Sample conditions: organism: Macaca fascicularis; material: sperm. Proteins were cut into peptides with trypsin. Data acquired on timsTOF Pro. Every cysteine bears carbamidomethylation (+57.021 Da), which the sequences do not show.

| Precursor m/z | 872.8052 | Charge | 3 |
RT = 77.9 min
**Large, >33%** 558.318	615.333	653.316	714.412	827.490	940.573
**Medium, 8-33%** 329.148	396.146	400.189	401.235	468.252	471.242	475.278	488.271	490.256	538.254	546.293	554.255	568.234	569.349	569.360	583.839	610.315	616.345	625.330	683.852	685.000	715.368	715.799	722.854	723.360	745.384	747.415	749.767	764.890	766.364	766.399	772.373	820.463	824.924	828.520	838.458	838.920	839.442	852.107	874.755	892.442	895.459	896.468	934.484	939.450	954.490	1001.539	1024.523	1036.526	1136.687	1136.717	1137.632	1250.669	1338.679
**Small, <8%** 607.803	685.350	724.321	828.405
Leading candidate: YNYLVSTLVANQNPVLLVGPVGTGK - 0.90
PTMs: none | Elemental formula: C120H194N30O35 | Monoisotopic mass: 2615.4323 Da | Intensity explained: 38% | Bonds covered: 9 of 24 | Observed mass: 2615.394 Da
Fragment matches: 558.32 [y6]; 615.33 [y7]; 714.41 [y8]; 827.49 [y9]; 940.57 [y10]; 1136.72 [y12]; 554.26 [b4]; 653.32 [b5]; 954.49 [b8]; 1036.53 [b9-NH3]; 625.33 [a5]; 401.24 [internal-LVST]